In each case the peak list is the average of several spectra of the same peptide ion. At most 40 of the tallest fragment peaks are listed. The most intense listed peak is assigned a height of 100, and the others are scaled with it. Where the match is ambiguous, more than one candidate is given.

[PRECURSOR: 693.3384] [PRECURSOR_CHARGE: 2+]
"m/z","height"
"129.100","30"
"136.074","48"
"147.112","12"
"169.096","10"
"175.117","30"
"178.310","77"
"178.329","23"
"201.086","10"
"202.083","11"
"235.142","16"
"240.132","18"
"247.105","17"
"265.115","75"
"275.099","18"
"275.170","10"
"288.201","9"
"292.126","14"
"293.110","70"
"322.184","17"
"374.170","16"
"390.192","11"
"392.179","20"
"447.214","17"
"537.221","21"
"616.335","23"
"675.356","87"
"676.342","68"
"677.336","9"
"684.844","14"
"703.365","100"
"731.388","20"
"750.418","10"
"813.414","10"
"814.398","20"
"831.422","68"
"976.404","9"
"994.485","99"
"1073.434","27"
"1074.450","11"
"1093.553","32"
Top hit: EYVYQSAEQLR
P(correct): 99%
Modified residues: none
Calculated monoisotopic mass: 1384.6623 Da
Explained intensity: 55%
Cleavages seen: 7 of 10
Source protein: Glucose-1-phosphatase (agp, P19926)
Taxon: Escherichia coli
Order not shown by the fragments: E1-Y2, A7-Q9
Matched peaks: imm(Y) = 136.074 | y1 = 175.117 | internal AE = 201.086 | a2 = 265.115 | b2-18 = 275.099 | y2 = 288.201 | internal YQ = 292.126 | b2 = 293.110 | b3-18 = 374.170 | b3 = 392.179 | y5 = 616.335 | y6 = 703.365 | y7-18 = 813.414 | y7-17 = 814.398 | y7 = 831.422 | y8 = 994.485 | y9 = 1093.553

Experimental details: The sample was sourced from Escherichia coli. Note that fragmentation was by HCD.